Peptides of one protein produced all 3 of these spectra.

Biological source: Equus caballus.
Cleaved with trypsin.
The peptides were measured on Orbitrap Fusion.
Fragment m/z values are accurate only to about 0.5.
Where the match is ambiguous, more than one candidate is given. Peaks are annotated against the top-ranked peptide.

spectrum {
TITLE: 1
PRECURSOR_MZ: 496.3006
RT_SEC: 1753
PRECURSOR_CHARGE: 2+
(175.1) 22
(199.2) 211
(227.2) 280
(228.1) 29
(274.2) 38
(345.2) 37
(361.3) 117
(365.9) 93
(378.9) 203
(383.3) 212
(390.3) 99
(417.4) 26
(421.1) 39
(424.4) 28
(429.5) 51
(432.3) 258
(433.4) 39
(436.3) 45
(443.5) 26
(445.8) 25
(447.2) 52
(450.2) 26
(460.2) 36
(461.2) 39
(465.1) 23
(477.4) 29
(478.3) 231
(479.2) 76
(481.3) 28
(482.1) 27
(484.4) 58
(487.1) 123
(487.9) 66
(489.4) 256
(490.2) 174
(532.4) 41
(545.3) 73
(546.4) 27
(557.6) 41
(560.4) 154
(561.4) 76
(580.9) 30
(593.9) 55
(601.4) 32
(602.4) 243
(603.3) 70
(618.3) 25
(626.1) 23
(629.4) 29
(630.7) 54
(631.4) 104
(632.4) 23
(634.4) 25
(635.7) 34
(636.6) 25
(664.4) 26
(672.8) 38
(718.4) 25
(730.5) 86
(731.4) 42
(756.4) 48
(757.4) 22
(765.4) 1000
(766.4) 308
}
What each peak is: 175.1 [y1], 199.2 [a2], 227.2 [b2], 274.2 [y2], 361.3 [y3], 383.3 [y7++], 390.3 [b3], 432.3 [y4], 433.4 [y4 isotope], 447.2 [b4], 545.3 [y5], 546.4 [y5 isotope], 560.4 [b5], 561.4 [b5 isotope], 602.4 [y6], 603.3 [y6 isotope], 631.4 [b6], 632.4 [b6 isotope], 718.4 [b7], 765.4 [y7], 766.4 [y7 isotope]
Hits:
  LLYGLASVR - 0.99

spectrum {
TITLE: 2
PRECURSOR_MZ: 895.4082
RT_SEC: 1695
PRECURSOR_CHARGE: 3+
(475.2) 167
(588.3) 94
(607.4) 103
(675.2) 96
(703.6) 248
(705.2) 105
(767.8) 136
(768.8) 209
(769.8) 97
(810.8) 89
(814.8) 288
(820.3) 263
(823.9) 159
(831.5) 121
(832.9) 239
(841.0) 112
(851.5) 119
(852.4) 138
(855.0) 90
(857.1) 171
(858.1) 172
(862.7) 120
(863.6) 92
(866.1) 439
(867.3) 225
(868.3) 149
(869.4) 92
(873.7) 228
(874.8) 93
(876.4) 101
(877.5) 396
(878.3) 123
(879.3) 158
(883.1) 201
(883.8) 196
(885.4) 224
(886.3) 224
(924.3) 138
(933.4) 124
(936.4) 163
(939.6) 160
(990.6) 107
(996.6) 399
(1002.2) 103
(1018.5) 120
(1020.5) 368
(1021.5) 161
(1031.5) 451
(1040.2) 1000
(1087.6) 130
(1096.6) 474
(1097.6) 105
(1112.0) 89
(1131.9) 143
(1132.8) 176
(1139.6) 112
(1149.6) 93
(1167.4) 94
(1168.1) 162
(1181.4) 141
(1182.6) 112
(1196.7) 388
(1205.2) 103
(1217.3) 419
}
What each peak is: 475.2 [b4-H2O], 588.3 [b5-H2O], 675.2 [b6-H2O], 703.6 [y11++], 705.2 [y5], 767.8 [y12++], 820.3 [y6], 832.9 [b14++], 866.1 [y14++], 876.4 [b15++], 933.4 [y7], 936.4 [b8-H2O], 939.6 [y15++], 990.6 [b17++], 996.6 [y16++], 1020.5 [y8], 1021.5 [y8 isotope], 1040.2 [y17++], 1096.6 [y18++], 1112.0 [b19++], 1149.6 [y9], 1196.7 [y20++], 1205.2 [b20++]
Hits:
  EYEALSNM[Oxidation]PVEKQESLDNEWTR - 0.99

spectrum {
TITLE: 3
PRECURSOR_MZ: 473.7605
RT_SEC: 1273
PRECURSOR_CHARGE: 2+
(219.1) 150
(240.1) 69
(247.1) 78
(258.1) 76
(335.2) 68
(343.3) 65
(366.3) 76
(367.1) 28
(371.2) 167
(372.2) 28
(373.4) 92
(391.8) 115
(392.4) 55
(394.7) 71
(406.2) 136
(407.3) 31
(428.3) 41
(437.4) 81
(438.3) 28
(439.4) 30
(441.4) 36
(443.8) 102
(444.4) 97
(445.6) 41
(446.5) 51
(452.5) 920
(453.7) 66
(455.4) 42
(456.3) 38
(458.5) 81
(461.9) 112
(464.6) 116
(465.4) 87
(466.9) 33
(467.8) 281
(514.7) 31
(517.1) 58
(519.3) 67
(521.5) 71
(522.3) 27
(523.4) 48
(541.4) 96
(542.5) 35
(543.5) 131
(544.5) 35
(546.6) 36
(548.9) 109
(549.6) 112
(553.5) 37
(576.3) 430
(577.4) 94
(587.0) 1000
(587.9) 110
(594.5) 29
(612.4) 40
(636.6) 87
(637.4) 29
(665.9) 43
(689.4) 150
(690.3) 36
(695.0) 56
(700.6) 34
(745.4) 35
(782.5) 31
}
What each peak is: 240.1 [b3-H2O], 258.1 [b3], 335.2 [y2], 343.3 [a4], 371.2 [b4], 372.2 [b4 isotope], 406.2 [y3], 407.3 [y3 isotope], 428.3 [b5], 464.6 [precursor-H2O++], 519.3 [y4], 523.4 [b6-H2O], 541.4 [b6], 542.5 [b6 isotope], 576.3 [y5], 577.4 [y5 isotope], 594.5 [b7-H2O], 612.4 [b7], 689.4 [y6], 690.3 [y6 isotope]
Hits:
  ASVLGLAC[Carbamidomethyl]R - 0.99

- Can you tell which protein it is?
  Aminopeptidase (ENPEP, F6XRR6).

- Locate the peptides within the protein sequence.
  EYEALSNMPVEKQESLDNEWTR (243-264), ASVLGLACR (737-745), LLYGLASVR (810-818).

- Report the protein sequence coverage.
  4% of the protein: 40 of 948 residues.